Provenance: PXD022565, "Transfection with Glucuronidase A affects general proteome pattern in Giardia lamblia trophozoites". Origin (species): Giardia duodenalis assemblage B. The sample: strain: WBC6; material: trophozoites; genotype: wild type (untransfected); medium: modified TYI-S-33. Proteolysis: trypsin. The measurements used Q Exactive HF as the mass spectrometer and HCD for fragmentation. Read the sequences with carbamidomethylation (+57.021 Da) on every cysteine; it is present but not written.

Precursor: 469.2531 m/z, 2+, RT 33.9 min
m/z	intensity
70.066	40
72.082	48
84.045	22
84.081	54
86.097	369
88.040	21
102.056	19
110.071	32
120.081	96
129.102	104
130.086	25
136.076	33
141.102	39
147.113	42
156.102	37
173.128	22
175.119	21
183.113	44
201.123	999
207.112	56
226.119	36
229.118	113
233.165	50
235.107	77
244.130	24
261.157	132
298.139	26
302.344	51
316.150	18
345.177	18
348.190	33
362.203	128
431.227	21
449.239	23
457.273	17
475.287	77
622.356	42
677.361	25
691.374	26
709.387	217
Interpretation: DLSFLTNK
P(correct): 50%
Could also be: DISFLTNK - 50%
The sequence fits with Ile and with Leu.
Measured neutral mass: 936.492 Da
Ion assignments, taking the likeliest candidate:
70.066	40	?
72.082	48	?
84.045	22	?
84.081	54	immonium K-NH3
86.097	369	immonium L/I
88.040	21	a1
102.056	19	?
110.071	32	?
120.081	96	immonium F
129.102	104	y1-H2O
130.086	25	y1-NH3
136.076	33	?
141.102	39	?
147.113	42	y1
156.102	37	?
173.128	22	?
175.119	21	?
183.113	44	?
201.123	999	a2
207.112	56	internal SF-CO
226.119	36	?
229.118	113	b2
233.165	50	?
235.107	77	internal SF
244.130	24	y2-NH3
261.157	132	y2
298.139	26	b3-H2O
302.344	51	?
316.150	18	b3
345.177	18	y3-NH3
348.190	33	internal LSF
362.203	128	y3
431.227	21	?
449.239	23	internal SFLT
457.273	17	y4-H2O
475.287	77	y4
622.356	42	y5
677.361	25	?
691.374	26	y6-H2O
709.387	217	y6